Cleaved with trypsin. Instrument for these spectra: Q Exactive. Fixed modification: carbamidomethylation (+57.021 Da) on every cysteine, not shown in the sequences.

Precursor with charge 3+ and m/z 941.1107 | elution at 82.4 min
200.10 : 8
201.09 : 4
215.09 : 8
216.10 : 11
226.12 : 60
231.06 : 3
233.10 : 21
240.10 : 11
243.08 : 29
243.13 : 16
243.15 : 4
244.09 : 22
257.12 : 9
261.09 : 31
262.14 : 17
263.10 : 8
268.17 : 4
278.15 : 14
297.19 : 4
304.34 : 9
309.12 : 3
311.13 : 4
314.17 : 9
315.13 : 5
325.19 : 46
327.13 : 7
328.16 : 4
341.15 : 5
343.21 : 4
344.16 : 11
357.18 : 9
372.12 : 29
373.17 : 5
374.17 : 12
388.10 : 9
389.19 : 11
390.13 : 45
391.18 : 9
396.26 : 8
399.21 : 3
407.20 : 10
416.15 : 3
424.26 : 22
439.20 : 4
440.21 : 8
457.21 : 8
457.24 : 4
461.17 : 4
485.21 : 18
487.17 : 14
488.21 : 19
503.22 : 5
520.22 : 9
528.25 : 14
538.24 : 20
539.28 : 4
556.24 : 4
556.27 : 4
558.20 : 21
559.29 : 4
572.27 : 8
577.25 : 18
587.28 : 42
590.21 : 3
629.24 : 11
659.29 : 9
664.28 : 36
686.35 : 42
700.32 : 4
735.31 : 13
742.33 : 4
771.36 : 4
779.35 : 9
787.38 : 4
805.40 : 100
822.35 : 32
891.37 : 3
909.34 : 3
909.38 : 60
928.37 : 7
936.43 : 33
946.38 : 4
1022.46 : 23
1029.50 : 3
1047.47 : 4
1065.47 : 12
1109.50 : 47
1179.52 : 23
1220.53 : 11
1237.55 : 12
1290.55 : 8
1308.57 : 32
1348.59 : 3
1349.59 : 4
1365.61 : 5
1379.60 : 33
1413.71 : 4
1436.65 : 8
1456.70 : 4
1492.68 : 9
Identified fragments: 262.14 is y2, 391.18 is y3, 520.22 is y4, 577.25 is y5, 664.28 is y6, 735.31 is y7, 822.35 is y8, 909.38 is y9, 1022.46 is y10, 1109.50 is y11, 1237.55 is y12, 1365.61 is y13, 1436.65 is y14, 263.10 is b2, 488.21 is b4, 587.28 is b5, 686.35 is b6, 1029.50 is b9, 1456.70 is b13, 373.17 is y3-H2O, 891.37 is y9-H2O, 1220.53 is y12-NH3, 1348.59 is y13-NH3, 559.29 is a5, 216.10 is internal-ASG, 315.13 is internal-DQA, 325.19 is internal-PQV, 328.16 is internal-QAQ, 341.15 is internal-DPQ, 344.16 is internal-SQQ, 357.18 is internal-QLD, 424.26 is internal-PQVV, 440.21 is internal-DPQV, 457.24 is internal-SQQL, 1349.59 is y13-NH3 M+1
Candidates, best first:
* FDPQVVSQQLDQAQQSLSSASGEEDK (prob. 0.99)
Modified residues: none | Share of listed intensity explained: 39% | Observed mass: 2820.310 Da | Stretches of unproven order: F1-D2, P3-Q4, S7-Q9, L10-Q12, D25-K26